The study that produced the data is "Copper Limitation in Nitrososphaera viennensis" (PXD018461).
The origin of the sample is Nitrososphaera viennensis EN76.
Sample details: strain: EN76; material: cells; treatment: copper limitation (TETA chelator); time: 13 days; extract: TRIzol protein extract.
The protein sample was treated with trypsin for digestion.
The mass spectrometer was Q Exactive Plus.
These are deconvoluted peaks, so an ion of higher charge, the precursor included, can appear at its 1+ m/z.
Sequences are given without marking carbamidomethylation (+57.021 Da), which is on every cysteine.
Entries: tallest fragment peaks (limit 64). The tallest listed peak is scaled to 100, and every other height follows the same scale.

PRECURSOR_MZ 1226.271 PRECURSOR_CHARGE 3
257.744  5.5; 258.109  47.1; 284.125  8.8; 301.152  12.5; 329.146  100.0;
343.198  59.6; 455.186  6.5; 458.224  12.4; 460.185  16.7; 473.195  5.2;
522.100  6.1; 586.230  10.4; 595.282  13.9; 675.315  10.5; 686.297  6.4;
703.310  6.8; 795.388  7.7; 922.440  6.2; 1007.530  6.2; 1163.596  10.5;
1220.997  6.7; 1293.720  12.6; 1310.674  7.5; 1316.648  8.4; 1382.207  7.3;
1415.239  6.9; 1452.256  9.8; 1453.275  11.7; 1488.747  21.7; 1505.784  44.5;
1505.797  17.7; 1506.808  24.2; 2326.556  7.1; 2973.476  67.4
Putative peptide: NDVMSGVPDMIHTVQVEATFPDGTKLVTVHDPVQ [fairly high]
Molecular formula: C160H254N42O53S2 | Calculated monoisotopic mass: 3675.7913 Da | Order not shown by the fragments: N1-V3, S5-V7, P8-F20, P21-D22, G23-V29, P32-Q34
Marked peaks:
mz,ion
301.152,a3
329.146,b3
343.198,y3
458.224,y4
460.185,b4
586.230,b6-H2O
595.282,y5
675.315,a7
703.310,b7
1293.720,y12
1505.797,y14
1506.808,y14 iso1